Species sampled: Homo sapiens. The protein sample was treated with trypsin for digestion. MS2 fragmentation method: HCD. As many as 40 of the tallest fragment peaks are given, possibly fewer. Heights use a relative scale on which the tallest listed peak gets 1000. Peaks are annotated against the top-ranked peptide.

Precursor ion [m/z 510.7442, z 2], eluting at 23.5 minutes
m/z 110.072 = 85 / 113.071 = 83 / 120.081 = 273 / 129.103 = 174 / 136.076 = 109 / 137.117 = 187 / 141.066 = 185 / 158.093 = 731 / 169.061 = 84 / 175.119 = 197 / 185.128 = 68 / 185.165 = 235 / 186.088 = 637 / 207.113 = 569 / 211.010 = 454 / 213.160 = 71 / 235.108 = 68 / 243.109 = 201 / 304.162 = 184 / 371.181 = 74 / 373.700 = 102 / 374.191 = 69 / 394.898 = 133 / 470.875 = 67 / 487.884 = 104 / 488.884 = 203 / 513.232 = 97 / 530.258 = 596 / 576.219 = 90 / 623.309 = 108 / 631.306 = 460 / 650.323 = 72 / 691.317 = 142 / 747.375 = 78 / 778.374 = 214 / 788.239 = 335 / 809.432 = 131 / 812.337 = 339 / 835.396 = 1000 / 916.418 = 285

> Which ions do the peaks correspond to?
835.396 = y7, 158.093 = a2, 186.088 = b2, 530.258 = y4, 631.306 = y5, 120.081 = imm F, 778.374 = y6, 243.109 = b3, 175.119 = y1, 304.162 = y2, 513.232 = y4-NH3, 169.061 = b2-NH3

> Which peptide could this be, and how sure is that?
NAGFTPQ[+0.9840]ER [99%]

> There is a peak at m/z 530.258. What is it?
The peak at m/z 530.258 is the ion y4, which here means the last 4 residues (PQER), charge 1+.

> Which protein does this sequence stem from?
DNA repair nuclease/redox regulator APEX1 (APEX1, P27695), residues 229 to 237.

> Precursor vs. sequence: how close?
The theoretical value, m/z 510.7409, yields a relative error of +6.5 ppm.